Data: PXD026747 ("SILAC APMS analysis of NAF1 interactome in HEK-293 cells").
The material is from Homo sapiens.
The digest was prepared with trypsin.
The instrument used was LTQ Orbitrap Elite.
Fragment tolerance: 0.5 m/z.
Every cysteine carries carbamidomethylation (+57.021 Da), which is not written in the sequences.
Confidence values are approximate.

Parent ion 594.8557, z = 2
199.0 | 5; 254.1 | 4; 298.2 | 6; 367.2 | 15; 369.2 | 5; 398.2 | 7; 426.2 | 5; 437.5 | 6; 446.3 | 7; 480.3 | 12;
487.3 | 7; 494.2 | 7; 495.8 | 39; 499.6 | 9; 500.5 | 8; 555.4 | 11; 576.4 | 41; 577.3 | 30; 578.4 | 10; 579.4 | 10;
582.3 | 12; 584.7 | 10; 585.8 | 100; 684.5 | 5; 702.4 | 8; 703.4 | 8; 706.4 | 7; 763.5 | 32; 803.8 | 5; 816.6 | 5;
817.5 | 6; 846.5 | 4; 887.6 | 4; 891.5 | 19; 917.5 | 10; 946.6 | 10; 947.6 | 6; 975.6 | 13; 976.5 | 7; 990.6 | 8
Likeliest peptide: VVVQGIPEVSR[Label:13C(6)] - 0.99
Theoretical neutral mass: 1187.6970 Da
Precursor mass error: -0.1 ppm
Bond coverage: 5 of 10
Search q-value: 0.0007
Organism: Homo sapiens
Observed mass: 1187.697 Da
Residues the ladder does not order: I6-E8, V9-R11
Peak assignments:
y3	367.2
y6	706.4
y7	763.5
y8	891.5
y8(2+)	446.3
y9	990.6
y9(2+)	495.8
b2	199.0
b3	298.2
b4	426.2
y5-NH3	576.4
a4	398.2
precursor-H2O(2+)	585.8